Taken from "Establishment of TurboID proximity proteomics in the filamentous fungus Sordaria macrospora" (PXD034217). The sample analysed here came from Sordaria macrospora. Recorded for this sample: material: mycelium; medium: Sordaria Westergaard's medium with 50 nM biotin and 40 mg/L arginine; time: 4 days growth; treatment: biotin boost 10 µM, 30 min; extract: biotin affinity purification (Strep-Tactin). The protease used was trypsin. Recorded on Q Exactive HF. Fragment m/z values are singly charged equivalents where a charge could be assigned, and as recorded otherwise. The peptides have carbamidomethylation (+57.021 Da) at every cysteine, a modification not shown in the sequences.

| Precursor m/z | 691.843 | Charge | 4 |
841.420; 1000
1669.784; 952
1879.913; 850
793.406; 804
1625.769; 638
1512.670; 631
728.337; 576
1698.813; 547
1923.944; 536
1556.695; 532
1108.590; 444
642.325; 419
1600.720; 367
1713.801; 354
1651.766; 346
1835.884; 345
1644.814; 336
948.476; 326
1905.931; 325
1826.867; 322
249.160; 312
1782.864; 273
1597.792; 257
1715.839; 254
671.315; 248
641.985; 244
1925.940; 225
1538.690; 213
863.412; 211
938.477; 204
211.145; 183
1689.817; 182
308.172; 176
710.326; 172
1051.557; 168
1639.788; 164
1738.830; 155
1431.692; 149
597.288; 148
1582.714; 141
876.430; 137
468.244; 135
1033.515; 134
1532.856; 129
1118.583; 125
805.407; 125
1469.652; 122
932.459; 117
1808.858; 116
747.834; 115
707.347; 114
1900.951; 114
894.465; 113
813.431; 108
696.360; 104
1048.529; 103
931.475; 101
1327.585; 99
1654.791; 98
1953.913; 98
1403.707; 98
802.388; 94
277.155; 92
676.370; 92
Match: no peptide assigned